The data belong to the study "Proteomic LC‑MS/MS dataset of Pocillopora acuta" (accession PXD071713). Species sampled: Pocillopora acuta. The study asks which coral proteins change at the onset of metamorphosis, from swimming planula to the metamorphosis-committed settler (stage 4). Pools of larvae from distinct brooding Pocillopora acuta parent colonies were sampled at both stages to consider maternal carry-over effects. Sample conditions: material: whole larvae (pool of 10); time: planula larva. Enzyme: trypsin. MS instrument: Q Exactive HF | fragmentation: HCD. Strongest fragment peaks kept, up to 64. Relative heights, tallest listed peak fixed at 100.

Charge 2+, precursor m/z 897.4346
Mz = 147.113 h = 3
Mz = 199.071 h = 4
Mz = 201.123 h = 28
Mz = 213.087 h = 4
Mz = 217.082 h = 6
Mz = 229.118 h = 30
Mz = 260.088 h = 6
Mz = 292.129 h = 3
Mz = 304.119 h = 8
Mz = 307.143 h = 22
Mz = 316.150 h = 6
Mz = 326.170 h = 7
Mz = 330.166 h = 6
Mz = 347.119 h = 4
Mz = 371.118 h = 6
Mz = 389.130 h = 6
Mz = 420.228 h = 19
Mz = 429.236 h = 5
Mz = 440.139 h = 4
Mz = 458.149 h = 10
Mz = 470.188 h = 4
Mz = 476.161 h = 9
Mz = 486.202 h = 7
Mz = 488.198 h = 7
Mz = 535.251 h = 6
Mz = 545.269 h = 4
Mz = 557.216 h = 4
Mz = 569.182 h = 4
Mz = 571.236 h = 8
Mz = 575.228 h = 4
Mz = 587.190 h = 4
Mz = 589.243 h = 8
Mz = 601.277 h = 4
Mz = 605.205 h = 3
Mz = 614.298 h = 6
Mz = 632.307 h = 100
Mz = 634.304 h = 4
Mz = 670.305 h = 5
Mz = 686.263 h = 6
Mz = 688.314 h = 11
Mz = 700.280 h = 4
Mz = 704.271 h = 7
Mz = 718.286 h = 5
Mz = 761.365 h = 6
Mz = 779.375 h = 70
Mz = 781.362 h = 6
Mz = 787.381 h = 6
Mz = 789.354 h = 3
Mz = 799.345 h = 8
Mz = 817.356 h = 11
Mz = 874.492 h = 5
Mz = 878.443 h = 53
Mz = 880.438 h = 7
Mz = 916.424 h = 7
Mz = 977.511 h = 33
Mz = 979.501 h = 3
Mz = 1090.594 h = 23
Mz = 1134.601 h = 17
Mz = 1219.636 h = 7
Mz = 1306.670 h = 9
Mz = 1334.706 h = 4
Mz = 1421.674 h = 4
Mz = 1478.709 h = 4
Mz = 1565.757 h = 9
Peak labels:
ion	m/z
y1 +K	147.11
y2 +C[Carbamidomethyl]	307.14
y3 +L	420.23
y4 +D	535.25
y5 +P	632.31
y6 +F	779.38
y7 +V	878.44
y8 +V	977.51
y9 +L	1090.59
y10 +E	1219.64
y11 +S	1306.67
y13 +GD	1478.71
y14 +S	1565.76
b2 +VE	229.12
b3 +S	316.15
b5 +GD	488.20
b6 +S	575.23
b7 +E	704.27
b8 +L	817.36
b9 +V	916.42
y5-H2O	614.30
y6-H2O	761.37
b5-H2O	470.19
b6-H2O	557.22
b7-H2O	686.26
b8-H2O	799.35
a2	201.12
int(ES-H2O)	199.07
int(PD)	213.09
int(ES)	217.08
int(SGD)	260.09
int(PDL)	326.17
int(SEL)	330.17
int(SGDS)	347.12
int(ESGD)	389.13
int(SELV)	429.24
int(PDLC[Carbamidomethyl])	486.20
Rank 1: VESGDSELVVFPDLC[Carbamidomethyl]K
Confidence in the match: confident
Error: -0.4 ppm | Explained intensity: 78% | Cleavages seen: 13 of 15 | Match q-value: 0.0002 | Protein: CUB and zona pellucida-like domain-containing protein 1 (PMEA_00024742, A0AAU9XKK1)